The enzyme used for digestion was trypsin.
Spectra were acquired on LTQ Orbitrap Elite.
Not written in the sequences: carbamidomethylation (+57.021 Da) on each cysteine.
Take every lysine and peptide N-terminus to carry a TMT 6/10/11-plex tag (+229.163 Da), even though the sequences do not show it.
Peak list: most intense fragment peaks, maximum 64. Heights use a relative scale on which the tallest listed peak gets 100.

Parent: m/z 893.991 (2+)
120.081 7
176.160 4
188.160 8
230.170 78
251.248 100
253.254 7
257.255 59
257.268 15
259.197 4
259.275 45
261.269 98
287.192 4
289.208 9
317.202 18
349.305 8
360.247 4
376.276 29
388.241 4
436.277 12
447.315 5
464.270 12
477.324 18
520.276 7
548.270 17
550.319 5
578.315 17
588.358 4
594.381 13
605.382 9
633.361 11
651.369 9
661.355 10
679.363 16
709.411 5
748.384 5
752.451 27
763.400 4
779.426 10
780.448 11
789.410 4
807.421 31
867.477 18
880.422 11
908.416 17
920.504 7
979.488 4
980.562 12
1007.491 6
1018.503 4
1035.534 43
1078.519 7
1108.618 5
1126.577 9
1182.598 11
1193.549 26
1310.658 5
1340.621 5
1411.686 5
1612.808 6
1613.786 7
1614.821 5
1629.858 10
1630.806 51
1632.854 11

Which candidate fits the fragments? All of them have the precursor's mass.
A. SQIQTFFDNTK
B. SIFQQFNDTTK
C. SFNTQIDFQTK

C
Count the b and y ions that match: 5 for A, 6 for B and 16 for C.

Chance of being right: 99%
Fragment matches: 376.28 is y1; 477.32 is y2; 605.38 is y3; 752.45 is y4; 867.48 is y5; 980.56 is y6; 1108.62 is y7; 317.20 is b1; 464.27 is b2; 578.32 is b3; 679.36 is b4; 807.42 is b5; 920.50 is b6; 1035.53 is b7; 1182.60 is b8; 1310.66 is b9; 588.36 is y3-NH3; 661.36 is b4-H2O; 789.41 is b5-H2O; 1018.50 is b7-NH3; 289.21 is a1; 436.28 is a2; 550.32 is a3; 651.37 is a4; 779.43 is a5; 120.08 is imm. F; 230.17 is cleaved tag